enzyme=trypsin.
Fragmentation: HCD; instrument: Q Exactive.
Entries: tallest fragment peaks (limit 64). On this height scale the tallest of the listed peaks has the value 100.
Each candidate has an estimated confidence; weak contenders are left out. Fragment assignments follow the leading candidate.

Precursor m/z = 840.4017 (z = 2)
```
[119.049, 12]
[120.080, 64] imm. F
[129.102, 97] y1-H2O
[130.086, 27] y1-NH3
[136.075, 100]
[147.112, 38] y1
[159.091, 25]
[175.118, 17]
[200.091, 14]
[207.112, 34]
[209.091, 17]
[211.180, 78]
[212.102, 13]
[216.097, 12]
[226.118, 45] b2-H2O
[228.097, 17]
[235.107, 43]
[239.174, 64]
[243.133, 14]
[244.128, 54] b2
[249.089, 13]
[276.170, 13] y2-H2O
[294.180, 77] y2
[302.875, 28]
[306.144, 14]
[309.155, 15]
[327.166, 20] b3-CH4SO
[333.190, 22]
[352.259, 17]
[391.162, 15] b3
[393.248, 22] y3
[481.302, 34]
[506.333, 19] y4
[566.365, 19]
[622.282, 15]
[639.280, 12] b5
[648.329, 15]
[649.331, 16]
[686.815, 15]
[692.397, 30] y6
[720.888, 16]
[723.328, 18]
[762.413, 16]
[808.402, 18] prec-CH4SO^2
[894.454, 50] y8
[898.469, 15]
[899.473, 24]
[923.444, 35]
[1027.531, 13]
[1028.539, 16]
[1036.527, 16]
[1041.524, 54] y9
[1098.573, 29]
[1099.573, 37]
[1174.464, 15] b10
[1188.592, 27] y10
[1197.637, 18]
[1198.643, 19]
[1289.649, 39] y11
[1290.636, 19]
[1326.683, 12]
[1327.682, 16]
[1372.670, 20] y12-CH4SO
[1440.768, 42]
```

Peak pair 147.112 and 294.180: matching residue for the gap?
The gap equals 147.068 and corresponds to phenylalanine (F), which has a residue mass of 147.068.

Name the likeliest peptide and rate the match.
DKM(ox)TFFSDGELVFK (99%)

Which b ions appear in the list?
b2, b3, b5 and b10.